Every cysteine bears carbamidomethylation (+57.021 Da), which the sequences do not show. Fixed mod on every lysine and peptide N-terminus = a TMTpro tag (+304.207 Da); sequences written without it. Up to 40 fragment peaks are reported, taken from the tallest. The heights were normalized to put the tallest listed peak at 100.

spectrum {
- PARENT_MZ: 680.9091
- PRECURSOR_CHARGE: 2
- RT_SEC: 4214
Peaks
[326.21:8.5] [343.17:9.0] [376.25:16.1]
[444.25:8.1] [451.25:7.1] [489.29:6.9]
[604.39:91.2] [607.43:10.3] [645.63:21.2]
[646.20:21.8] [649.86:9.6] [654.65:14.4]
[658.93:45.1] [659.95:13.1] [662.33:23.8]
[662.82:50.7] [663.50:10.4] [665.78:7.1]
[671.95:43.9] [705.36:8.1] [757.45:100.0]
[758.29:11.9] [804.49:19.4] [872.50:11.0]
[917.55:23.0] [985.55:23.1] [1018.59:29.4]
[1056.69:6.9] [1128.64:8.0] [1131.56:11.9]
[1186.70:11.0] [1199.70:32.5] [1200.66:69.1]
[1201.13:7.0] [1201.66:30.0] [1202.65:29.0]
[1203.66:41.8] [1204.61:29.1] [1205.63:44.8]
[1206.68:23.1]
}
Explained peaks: 343.17 y3 +PAR; 444.25 y4 +T; 757.45 y7 +TVL; 872.50 y8 +D; 985.55 y9 +L; 376.25 b1 +A; 489.29 b2 +L; 604.39 b3 +D; 705.36 b4 +T; 804.49 b5 +V; 917.55 b6 +L; 1018.59 b7 +T; 1186.70 b9 +PA; 326.21 y3-NH3; 671.95 p-H2O++; 758.29 y7 13C
Sequence: ALDTVLTPAR - 0.99
Elemental formula: C54[13C]7H106N14[15N]2O18
Precursor mass error: -0.7 ppm
Bond coverage: 8 of 9
Source protein: Tail specific protease domain-containing protein (KY5_6575, A0A291QJG1)
Position in protein: 271-280
Residues the ladder does not order: P8-A9

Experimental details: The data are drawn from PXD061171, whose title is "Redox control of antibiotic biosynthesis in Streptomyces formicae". Organism(s): Streptomyces formicae. Experimental condition: material: whole-cell biomass; medium: SFM agar; time: 5 days growth. Digestion: trypsin. Fragment spectra were generated by CID and measured on Orbitrap Eclipse. MS2 resolution: low (0.5 m/z tolerance).